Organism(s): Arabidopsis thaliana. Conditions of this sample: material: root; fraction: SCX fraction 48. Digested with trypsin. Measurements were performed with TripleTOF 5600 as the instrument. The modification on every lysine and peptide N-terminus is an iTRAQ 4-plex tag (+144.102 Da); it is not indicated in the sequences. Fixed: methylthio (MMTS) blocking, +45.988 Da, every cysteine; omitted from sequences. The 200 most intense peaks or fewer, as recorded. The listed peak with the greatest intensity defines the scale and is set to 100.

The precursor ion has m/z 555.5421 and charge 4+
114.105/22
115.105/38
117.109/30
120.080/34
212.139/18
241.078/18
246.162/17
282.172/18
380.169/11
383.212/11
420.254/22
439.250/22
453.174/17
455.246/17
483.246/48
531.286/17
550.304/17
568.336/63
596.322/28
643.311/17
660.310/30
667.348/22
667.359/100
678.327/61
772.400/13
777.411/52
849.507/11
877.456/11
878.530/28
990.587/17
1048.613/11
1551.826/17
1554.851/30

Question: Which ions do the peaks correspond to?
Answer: 114.105 tag reporter, 115.105 tag reporter, 117.109 tag reporter, 120.080 Imm-F, 282.172 b_1, 420.254 y_2, 439.250 b_7++, 455.246 a_3, 483.246 b_3, 531.286 y_3-H2O, 596.322 b_4, 667.359 b_5, 678.327 y_4, 777.411 y_5, 990.587 b_8

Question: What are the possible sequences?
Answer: HSNLAPLLGFCVVEEEK, confident, 99%

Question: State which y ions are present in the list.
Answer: y2, y4 and y5.

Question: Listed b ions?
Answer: b1, b3, b4, b5, b7 and b8.

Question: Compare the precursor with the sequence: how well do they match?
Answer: A theoretical m/z of 555.5415 puts the error at +1.0 ppm.

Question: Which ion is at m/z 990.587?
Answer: m/z 990.587 represents b_8, namely the first 8 residues (HSNLAPLL), charge 1+.